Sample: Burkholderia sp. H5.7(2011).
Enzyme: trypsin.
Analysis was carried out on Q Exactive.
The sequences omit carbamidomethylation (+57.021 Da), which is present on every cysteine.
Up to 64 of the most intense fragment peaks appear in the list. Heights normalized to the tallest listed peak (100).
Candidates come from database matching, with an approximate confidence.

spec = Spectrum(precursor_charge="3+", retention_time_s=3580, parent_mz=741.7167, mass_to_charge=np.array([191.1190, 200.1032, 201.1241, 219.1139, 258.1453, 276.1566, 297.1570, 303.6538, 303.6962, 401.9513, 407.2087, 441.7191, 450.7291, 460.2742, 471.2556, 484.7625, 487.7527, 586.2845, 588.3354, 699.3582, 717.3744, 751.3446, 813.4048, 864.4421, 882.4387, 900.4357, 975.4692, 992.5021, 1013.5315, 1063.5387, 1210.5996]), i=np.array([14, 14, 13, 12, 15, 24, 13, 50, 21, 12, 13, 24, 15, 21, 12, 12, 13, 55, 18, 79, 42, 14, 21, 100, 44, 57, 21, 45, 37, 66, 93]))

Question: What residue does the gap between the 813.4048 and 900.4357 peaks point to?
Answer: Peak-to-peak difference 87.0309; matches serine (S), residue mass 87.0320.

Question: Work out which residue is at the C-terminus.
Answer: Lysine, symbol K.

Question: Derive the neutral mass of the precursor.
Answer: In daltons, 2222.128, from (m/z − 1.00728) × 3.

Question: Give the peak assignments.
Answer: internal-FA-CO 191.1190; internal-AQ 200.1032; internal-SI 201.1241; internal-FA 219.1139; y2-H2O 258.1453; y2 276.1566; b7++ 407.2087; b8-H2O++ 441.7191; b8++ 450.7291; y4 460.2742; y8-H2O++ 487.7527; b5 586.2845; y5 588.3354; b6 699.3582; y6 717.3744; b7 813.4048; y7 864.4421; b15++ 882.4387; b8 900.4357; y8-NH3 975.4692; y8 992.5021; b9 1013.5315; y9 1063.5387; y10 1210.5996

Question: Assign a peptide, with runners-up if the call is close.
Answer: NKDDIINSIFAQFEQAIEK (confidence 0.99)

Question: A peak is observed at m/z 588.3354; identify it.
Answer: For m/z 588.3354, the assignment is y5: the last 5 residues (QAIEK), charge 1+.

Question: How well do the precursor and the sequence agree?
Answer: The computed m/z is 741.7146; the error is therefore +2.9 ppm.

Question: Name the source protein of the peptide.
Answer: TetR family transcriptional regulator (WJ35_00700, A0A1B4L9A5, Burkholderia ubonensis), residues 51 to 69; it is shared, with other genes numbering 1.

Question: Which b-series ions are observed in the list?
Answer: b5, b6, b7, b8, b9 and b15.